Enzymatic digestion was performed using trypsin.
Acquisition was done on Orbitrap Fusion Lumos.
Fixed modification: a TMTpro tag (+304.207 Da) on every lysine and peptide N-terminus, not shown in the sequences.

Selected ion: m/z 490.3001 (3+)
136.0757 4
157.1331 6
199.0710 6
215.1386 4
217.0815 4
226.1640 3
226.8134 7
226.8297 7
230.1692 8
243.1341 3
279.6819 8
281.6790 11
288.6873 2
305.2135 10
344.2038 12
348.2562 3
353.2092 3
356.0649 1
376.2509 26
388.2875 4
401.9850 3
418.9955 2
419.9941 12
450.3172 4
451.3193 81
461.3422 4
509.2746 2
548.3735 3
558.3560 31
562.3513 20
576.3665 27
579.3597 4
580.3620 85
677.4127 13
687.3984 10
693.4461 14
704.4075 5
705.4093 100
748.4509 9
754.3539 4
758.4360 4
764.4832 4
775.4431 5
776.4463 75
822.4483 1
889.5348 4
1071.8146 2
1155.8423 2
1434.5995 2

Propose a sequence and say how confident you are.
ALSEALEK
Confidence: 99%

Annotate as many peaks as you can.
b4 at 705.41 | y2 at 580.36 | y1 at 451.32 | b5 at 776.45 | b3-H2O at 558.36 | b3 at 576.37 | b1 at 376.25 | y2-H2O at 562.35 | y3 at 693.45 | a4 at 677.41 | y2-H2O++ at 281.68 | b4-H2O at 687.40 | cleaved tag at 305.21 | a5 at 748.45 | internal SE-H2O at 199.07 | b6 at 889.53 | y4 at 764.48 | internal LE-CO at 215.14 | a2 at 461.34 | internal SE at 217.08 | b5-H2O at 758.44 | a3 at 548.37 | internal LE at 243.13 | y1++ at 226.16 | a1 at 348.26

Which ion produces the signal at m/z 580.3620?
m/z 580.3620 is labelled y2, which refers to the last 2 residues (EK), charge 1+.

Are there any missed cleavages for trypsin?
None were missed.

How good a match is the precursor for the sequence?
The expected m/z is 490.3004, making the error -0.6 ppm.